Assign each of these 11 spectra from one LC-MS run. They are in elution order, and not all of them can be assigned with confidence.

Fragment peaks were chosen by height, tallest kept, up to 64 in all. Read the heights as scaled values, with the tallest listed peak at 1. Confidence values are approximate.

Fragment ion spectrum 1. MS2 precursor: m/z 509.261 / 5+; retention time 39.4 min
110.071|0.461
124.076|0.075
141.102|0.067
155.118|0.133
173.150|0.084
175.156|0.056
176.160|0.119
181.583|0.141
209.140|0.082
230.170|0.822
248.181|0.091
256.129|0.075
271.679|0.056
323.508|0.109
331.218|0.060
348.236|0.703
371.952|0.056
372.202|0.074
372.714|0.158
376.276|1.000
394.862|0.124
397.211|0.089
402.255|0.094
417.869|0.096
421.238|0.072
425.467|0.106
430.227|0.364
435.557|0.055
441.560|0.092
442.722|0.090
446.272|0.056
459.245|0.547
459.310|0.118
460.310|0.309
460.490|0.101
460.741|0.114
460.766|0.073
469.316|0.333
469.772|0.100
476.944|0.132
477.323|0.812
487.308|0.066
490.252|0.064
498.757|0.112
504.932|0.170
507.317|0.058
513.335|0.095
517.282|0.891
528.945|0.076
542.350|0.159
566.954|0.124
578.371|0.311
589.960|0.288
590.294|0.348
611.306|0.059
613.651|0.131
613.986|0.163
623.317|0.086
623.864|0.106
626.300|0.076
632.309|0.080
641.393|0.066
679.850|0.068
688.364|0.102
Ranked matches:
1. (tmt)-TADDRK(tmt)DDHADS(ph)VTTK(tmt) - 98%
Modifications: a TMT 6/10/11-plex tag on the N-terminus, a TMT 6/10/11-plex tag on K6, phosphorylation on S12 and a TMT 6/10/11-plex tag on K16
Elemental formula: C94[13C]12H176N26[15N]3O40P
Calculated mass: 2541.2681 Da
Fragment ions:
110.071 immonium H
230.170 whole tag
331.218 b1
376.276 y1
402.255 b2
459.245 b8^3
459.310 y2-H2O
477.323 y2
504.932 b9^3
517.282 b3
566.954 b11^3
578.371 y3
632.309 b4
679.850 b8-NH3^2
688.364 b8^2

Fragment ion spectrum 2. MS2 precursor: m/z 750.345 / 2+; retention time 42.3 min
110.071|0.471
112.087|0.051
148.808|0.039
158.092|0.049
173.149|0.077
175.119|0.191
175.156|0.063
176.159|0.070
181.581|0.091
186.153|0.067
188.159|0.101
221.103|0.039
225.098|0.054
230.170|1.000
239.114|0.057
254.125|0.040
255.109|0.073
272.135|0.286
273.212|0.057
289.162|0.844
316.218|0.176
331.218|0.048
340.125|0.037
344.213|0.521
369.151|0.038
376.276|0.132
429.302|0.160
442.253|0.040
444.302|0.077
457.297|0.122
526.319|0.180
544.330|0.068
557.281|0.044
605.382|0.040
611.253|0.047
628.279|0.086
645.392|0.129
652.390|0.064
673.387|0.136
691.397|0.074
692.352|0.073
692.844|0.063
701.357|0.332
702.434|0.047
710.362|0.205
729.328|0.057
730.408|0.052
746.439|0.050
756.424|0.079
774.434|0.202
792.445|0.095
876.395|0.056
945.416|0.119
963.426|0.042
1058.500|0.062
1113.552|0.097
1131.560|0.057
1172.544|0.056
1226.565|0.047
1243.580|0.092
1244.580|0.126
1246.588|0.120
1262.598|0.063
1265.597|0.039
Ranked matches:
1. (tmt)-NIS(ph)FTHSDNR - 90%
2. (tmt)-NISFT(ph)HSDNR - 5%
These differ only in where the modification sits.
Modifications: a TMT 6/10/11-plex tag on the N-terminus and phosphorylation on S3
Elemental formula: C57[13C]4H96N18[15N]O23P
Calculated mass: 1498.6769 Da
Fragment ions, assuming the first:
110.071 immonium H
112.087 immonium R-NH3
158.092 y1-NH3
175.119 y1
221.103 int TH-H2O
225.098 int HS
230.170 whole tag
239.114 int TH
272.135 y2-NH3
289.162 y2
316.218 a1
340.125 int HSD
344.213 b1
429.302 a2
457.297 b2
526.319 b3-H3PO4
557.281 b8-H3PO4^2
611.253 y5-NH3
628.279 y5
673.387 b4-H3PO4
701.357 parent-H3PO4^2
729.328 y6
774.434 b5-H3PO4
876.395 y7
945.416 y8-H3PO4
1058.500 y9-H3PO4
1113.552 b8-H3PO4

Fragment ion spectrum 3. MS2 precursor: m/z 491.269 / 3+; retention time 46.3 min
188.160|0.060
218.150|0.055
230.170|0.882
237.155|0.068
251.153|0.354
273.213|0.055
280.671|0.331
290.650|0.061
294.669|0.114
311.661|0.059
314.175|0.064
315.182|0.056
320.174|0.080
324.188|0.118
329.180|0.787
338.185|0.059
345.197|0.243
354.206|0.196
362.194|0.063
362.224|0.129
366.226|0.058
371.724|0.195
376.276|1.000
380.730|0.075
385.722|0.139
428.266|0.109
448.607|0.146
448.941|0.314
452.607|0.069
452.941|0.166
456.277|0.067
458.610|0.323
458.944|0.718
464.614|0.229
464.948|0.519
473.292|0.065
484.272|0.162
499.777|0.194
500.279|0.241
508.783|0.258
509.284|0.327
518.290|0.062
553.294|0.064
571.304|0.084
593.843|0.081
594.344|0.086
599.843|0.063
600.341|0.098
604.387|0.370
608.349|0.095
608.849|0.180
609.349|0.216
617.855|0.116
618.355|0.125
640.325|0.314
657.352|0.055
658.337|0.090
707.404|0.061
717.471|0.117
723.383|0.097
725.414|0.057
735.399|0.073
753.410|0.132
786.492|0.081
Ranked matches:
1. (tmt)-DRSS(ph)LIDK(tmt) - 98%
Modifications: a TMT 6/10/11-plex tag on the N-terminus, phosphorylation on S4 and a TMT 6/10/11-plex tag on K8
Elemental formula: C54[13C]8H109N14[15N]2O22P
Calculated mass: 1470.7849 Da
Fragment ions:
230.170 whole tag
251.153 b2^2
294.669 b3^2
329.180 b4-H3PO4^2
345.197 b1
376.276 y1
385.722 b5-H3PO4^2
458.610 parent-H3PO4^3
473.292 y2-H2O
484.272 b2-NH3
499.777 b7-H3PO4^2
500.279 b7-H3PO4^2 isotope
571.304 b3-NH3
604.387 y3
657.352 b4-H3PO4
717.471 y4
786.492 y5-H3PO4

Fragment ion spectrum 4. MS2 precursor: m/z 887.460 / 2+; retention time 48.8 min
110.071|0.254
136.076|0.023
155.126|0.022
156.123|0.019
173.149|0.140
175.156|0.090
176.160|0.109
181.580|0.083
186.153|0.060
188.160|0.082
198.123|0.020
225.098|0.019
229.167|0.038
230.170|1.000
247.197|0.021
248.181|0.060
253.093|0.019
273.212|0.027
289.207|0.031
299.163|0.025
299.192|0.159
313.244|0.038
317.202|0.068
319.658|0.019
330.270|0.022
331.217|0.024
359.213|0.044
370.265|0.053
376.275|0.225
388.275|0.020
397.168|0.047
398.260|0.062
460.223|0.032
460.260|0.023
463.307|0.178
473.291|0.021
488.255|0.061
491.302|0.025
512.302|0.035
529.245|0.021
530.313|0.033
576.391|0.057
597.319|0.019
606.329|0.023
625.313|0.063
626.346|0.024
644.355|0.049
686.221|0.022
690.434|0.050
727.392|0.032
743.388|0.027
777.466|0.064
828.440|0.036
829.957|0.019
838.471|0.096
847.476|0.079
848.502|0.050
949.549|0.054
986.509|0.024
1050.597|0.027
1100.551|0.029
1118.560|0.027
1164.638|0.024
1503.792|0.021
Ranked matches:
1. (tmt)-S(ph)VNNTTASNISK(tmt) - 99%
Modifications: a TMT 6/10/11-plex tag on the N-terminus, phosphorylation on S1 and a TMT 6/10/11-plex tag on K12
Elemental formula: C65[13C]8H127N18[15N]2O28P
Calculated mass: 1772.9075 Da
Fragment ions:
230.170 whole tag
376.275 y1
397.168 b1
398.260 b2-H3PO4
463.307 y2
512.302 b3-H3PO4
576.391 y3
626.346 b4-H3PO4
690.434 y4
727.392 b5-H3PO4
777.466 y5
828.440 b6-H3PO4
838.471 parent-H3PO4^2
848.502 y6
949.549 y7
986.509 b8-H3PO4
1050.597 y8
1100.551 b9-H3PO4
1164.638 y9

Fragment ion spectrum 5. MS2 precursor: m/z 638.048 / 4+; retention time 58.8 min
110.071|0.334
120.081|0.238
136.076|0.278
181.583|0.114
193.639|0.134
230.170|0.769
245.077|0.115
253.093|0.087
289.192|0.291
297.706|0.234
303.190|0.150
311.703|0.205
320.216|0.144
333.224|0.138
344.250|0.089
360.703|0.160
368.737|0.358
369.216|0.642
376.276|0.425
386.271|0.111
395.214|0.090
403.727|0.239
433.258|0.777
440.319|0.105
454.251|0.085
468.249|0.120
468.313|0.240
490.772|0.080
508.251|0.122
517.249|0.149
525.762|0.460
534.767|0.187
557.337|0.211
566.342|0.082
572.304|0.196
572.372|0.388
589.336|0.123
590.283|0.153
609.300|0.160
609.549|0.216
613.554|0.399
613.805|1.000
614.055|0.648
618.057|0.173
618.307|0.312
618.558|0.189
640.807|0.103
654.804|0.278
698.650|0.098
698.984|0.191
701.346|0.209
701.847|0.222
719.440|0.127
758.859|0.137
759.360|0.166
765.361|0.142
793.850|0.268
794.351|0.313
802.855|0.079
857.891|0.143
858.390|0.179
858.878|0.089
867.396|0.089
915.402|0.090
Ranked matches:
1. (tmt)-RVHDS(ph)EDEEYDEFGRK(tmt) - 99%
Modifications: a TMT 6/10/11-plex tag on the N-terminus, phosphorylation on S5 and a TMT 6/10/11-plex tag on K16
Elemental formula: C100[13C]8H164N27[15N]2O40P
Calculated mass: 2548.1637 Da
Fragment ions:
110.071 immonium H
120.081 immonium F
136.076 immonium Y
193.639 b1^2
230.170 whole tag
245.077 int ED
253.093 int HD
303.190 b3-NH3^2
311.703 b3^2
360.703 b4-NH3^2
368.737 y4^2
369.216 b4^2
376.276 y1
386.271 b1
403.727 b5-H3PO4^2
433.258 y5^2
468.249 b6-H3PO4^2
468.313 b2-NH3
490.772 y6^2
525.762 b7-H3PO4^2
572.304 y7^2
572.372 y3-NH3
590.283 b8-H3PO4^2
613.554 parent-H3PO4^4
613.805 parent-H3PO4^4 isotope
614.055 parent-H3PO4^4 2nd isotope
654.804 b9-H3PO4^2
701.346 y9^2
701.847 y9^2 isotope
719.440 y4-NH3
758.859 y10^2
759.360 y10^2 isotope
793.850 b11-H3PO4^2
794.351 b11-H3PO4^2 isotope
857.891 y12-H3PO4^2
858.390 y12-H3PO4^2 isotope
915.402 y13-H3PO4^2

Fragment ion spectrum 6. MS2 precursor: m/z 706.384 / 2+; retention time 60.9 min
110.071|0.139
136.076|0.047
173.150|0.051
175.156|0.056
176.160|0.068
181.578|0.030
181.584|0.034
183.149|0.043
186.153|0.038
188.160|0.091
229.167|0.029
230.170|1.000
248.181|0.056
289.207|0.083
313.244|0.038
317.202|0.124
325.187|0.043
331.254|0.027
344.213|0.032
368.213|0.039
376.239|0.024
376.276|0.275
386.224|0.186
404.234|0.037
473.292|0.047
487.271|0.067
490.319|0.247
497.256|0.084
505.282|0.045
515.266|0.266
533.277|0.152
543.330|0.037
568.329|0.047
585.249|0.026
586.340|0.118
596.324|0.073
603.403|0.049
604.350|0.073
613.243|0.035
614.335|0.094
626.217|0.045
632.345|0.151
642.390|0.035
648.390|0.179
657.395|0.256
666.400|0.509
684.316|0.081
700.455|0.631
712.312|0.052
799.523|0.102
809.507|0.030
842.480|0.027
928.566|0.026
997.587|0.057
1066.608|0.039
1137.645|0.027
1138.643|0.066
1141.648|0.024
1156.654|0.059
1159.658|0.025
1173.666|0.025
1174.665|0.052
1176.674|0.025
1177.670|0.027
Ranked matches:
1. (tmt)-SS(ph)EVPINK(tmt) - 99%
Modifications: a TMT 6/10/11-plex tag on the N-terminus, phosphorylation on S2 and a TMT 6/10/11-plex tag on K8
Elemental formula: C53[13C]8H105N12[15N]2O21P
Calculated mass: 1410.7525 Da
Fragment ions:
230.170 whole tag
289.207 a1
317.202 b1
325.187 int PIN
376.276 y1
386.224 b2-H3PO4
473.292 y2-NH3
490.319 y2
515.266 b3-H3PO4
585.249 a3
603.403 y3
613.243 b3
614.335 b4-H3PO4
657.395 parent-H3PO4^2
684.316 a4
700.455 y4
712.312 b4
799.523 y5
928.566 y6
997.587 y7-H3PO4

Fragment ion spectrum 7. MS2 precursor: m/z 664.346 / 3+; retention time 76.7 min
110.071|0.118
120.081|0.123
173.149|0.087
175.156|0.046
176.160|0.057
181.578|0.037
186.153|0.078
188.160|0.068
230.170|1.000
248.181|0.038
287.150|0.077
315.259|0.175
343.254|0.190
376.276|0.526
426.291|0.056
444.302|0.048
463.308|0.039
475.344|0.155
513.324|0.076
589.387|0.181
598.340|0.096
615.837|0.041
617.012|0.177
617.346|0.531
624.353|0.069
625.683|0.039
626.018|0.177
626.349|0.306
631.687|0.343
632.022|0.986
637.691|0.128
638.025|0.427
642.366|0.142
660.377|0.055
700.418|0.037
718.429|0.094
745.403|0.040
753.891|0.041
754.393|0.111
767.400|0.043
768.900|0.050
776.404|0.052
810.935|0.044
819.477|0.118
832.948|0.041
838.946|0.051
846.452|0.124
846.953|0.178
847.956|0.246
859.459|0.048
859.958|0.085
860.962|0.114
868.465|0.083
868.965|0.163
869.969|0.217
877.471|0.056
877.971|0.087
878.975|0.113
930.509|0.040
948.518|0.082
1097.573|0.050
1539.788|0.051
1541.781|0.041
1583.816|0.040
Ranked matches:
1. (tmt)-ITS(ph)EFRETENVK(tmt) - 95%
Modifications: a TMT 6/10/11-plex tag on the N-terminus, phosphorylation on S3 and a TMT 6/10/11-plex tag on K12
Elemental formula: C78[13C]8H142N19[15N]2O30P
Calculated mass: 1990.0178 Da
Fragment ions:
120.081 immonium F
230.170 whole tag
315.259 a1
343.254 b1
376.276 y1
426.291 b2-H2O
444.302 b2
475.344 y2
513.324 b3-H3PO4
589.387 y3
617.346 y8-H2O^2
626.349 y8^2
631.687 parent-H3PO4^3
642.366 b4-H3PO4
700.418 y4-H2O
718.429 y4
819.477 y5
930.509 y6-H2O
948.518 y6

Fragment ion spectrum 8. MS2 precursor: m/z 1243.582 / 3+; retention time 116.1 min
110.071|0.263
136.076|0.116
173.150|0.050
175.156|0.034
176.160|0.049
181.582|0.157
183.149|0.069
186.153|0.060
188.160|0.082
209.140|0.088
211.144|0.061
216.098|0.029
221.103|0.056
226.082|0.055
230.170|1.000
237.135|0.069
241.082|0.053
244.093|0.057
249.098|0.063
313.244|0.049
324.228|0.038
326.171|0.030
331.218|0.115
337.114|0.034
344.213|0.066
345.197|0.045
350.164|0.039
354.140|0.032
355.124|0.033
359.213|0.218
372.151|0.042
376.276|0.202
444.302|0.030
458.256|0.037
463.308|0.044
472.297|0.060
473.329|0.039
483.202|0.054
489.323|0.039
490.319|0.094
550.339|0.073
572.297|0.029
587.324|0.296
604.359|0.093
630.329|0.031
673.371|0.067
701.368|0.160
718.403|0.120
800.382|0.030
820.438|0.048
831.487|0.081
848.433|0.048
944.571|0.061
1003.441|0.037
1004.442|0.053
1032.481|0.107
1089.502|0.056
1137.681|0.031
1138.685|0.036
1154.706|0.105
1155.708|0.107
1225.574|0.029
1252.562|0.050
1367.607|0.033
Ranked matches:
1. (tmt)-ELDNFS(ph)DGYNEQNEQHVMDPILLNNNK(tmt) - 98%
Modifications: a TMT 6/10/11-plex tag on the N-terminus, phosphorylation on S6 and a TMT 6/10/11-plex tag on K27
Elemental formula: C151[13C]8H245N40[15N]2O57PS
Calculated mass: 3727.7231 Da
Fragment ions:
110.071 immonium H
136.076 immonium Y
183.149 int PI-CO
209.140 int HV-CO
211.144 int PI
216.098 int NE-CO
226.082 int NE-H2O
230.170 whole tag
237.135 int HV
244.093 int NE
324.228 int PIL
326.171 int DPI
331.218 a1
354.140 int NEQ-H2O
359.213 b1
372.151 int NEQ
376.276 y1
444.302 a2
472.297 b2
483.202 int HVMD
490.319 y2
587.324 b3
604.359 y3
673.371 a4
701.368 b4
718.403 y4
820.438 a5
831.487 y5
848.433 b5
944.571 y6
1032.481 b7-H3PO4
1089.502 b8-H3PO4
1137.681 y8-NH3
1138.685 y8-NH3 isotope
1154.706 y8
1155.708 y8 isotope
1252.562 b9-H3PO4

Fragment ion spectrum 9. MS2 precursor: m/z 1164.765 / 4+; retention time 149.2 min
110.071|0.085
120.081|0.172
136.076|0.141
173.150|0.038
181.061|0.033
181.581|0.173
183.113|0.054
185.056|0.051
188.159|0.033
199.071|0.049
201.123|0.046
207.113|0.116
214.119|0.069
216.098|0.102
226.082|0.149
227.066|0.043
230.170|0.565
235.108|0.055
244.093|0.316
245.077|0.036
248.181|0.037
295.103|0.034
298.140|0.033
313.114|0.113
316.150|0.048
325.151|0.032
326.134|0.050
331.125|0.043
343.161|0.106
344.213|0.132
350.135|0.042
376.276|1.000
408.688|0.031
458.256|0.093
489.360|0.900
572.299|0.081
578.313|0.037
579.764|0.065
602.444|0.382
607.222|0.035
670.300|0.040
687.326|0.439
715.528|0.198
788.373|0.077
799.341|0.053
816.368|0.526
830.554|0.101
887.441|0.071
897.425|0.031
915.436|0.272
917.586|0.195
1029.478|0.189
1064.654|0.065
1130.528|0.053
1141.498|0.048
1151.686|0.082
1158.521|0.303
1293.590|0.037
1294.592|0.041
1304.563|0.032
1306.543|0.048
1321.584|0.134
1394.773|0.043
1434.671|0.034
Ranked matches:
1. (tmt)-NNNDEVNEYIS(ph)EGEGEHS(ph)DGNNINEVNESFSDLLLK(tmt) - 98%
Modifications: a TMT 6/10/11-plex tag on the N-terminus, phosphorylation on S11, phosphorylation on S18 and a TMT 6/10/11-plex tag on K36
Elemental formula: C183[13C]8H295N49[15N]2O80P2
Calculated mass: 4655.0268 Da
Fragment ions:
110.071 immonium H
120.081 immonium F
136.076 immonium Y
207.113 int SF-CO
214.119 int VN
216.098 int NE-CO
226.082 int NE-H2O
227.066 int DE-H2O
230.170 whole tag
235.108 int SF
244.093 int NE
245.077 int DE
298.140 int SDL-H2O
313.114 int NES-H2O
316.150 int SDL
325.151 int EVN-H2O
331.125 int NES
343.161 int EVN
344.213 b1
350.135 int FSD
376.276 y1
458.256 b2
489.360 y2
572.299 b3
602.444 y3
670.300 b4-NH3
687.326 b4
715.528 y4
788.373 a5
799.341 b5-NH3
816.368 b5
830.554 y5
887.441 a6
897.425 b6-H2O
915.436 b6
917.586 y6
1029.478 b7
1064.654 y7
1130.528 a8
1141.498 b8-NH3
1151.686 y8
1158.521 b8
1293.590 a9
1294.592 a9 isotope
1304.563 b9-NH3
1321.584 b9
1394.773 y10
1434.671 b10

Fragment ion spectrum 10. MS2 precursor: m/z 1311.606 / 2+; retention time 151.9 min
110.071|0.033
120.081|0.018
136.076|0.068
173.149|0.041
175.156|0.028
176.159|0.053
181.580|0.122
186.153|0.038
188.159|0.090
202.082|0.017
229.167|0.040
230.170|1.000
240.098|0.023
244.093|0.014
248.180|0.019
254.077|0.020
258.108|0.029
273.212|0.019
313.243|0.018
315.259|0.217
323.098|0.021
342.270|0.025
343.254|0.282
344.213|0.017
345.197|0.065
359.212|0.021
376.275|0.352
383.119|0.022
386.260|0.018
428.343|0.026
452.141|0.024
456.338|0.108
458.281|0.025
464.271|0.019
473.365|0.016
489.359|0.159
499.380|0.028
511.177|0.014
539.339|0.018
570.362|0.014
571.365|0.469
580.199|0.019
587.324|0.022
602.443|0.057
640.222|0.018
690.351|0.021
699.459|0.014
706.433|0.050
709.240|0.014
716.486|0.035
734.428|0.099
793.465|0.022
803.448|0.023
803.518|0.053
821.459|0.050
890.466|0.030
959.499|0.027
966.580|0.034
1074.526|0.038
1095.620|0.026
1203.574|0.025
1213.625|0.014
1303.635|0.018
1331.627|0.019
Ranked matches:
1. (tmt)-IIDYSS(ph)S(ph)DEQEYSNILK(tmt) - 95%
Modifications: a TMT 6/10/11-plex tag on the N-terminus, phosphorylation on S6, phosphorylation on S7 and a TMT 6/10/11-plex tag on K17
Elemental formula: C103[13C]8H176N22[15N]2O44P2
Calculated mass: 2621.1957 Da
Fragment ions:
136.076 immonium Y
202.082 int SN
230.170 whole tag
240.098 int EQ-H2O
258.108 int EQ
315.259 a1
343.254 b1
376.275 y1
428.343 a2
456.338 b2
489.359 y2
571.365 b3
602.443 y3
699.459 y4-NH3
706.433 a4
716.486 y4
734.428 b4
793.465 a5
803.448 b5-H2O
803.518 y5
821.459 b5
966.580 y6
1095.620 y7

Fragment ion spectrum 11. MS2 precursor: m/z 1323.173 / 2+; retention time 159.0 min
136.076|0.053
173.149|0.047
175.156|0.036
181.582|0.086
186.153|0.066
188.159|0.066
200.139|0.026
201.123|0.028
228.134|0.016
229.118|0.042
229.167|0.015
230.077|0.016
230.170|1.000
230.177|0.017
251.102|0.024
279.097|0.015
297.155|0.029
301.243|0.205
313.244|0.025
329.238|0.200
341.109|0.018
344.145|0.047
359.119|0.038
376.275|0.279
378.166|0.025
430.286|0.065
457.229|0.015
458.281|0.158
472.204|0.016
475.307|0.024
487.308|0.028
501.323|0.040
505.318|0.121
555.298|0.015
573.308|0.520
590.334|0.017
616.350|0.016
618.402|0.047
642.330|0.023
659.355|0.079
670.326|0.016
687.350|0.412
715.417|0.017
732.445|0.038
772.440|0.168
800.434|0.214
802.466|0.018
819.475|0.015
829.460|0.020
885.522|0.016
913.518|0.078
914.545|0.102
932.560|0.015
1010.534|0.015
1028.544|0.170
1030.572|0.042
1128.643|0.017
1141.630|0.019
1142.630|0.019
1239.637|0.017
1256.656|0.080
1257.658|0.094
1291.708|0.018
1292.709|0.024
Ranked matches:
1. (tmt)-VEDNIIDLDY(ph)VDLSNLEK(tmt) - 60%
2. (tmt)-VEDNIIDLDYVDLS(ph)NLEK(tmt) - 40%
These differ only in where the modification sits.
Fragment ions, assuming the first:
136.076 immonium Y
200.139 int NI-CO
201.123 int LS
228.134 int NI
229.118 int ID
230.077 int DN
230.170 whole tag
301.243 a1
329.238 b1
341.109 int EDN-H2O
344.145 int DLD
359.119 int EDN
376.275 y1
430.286 a2
457.229 int IDLD
458.281 b2
472.204 int EDNI
487.308 y2-H2O
505.318 y2
555.298 b3-H2O
573.308 b3
618.402 y3
659.355 a4
670.326 b4-NH3
687.350 b4
715.417 y4-NH3
732.445 y4
772.440 a5
800.434 b5
819.475 y5
885.522 a6
913.518 b6
914.545 y6-H2O
932.560 y6
1010.534 b7-H2O
1028.544 b7
1128.643 y8-H2O
1141.630 b8
1142.630 b8 isotope
1239.637 b9-NH3
1256.656 b9
1257.658 b9 isotope

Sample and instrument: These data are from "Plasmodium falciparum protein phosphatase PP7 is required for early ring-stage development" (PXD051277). The sample comes from Plasmodium falciparum 3D7. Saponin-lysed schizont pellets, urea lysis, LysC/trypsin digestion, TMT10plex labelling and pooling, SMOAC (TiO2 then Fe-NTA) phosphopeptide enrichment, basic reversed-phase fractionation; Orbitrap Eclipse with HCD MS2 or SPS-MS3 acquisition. Sample details: strain: 3D7 DiCre PP7-HA:loxP; material: schizonts (saponin-lysed parasite pellet); medium: RPMI 1640 with Albumax II in human erythrocytes; extract: SMOAC phosphopeptide enrichment, basic reversed-phase fractionation; tmt channels: vehicle (DMSO) vs rapamycin-induced PP7 disruption, 5 each; fraction: fraction 4. Digestion protease: trypsin. Peptides were fragmented with HCD and the spectra were recorded on Orbitrap Eclipse.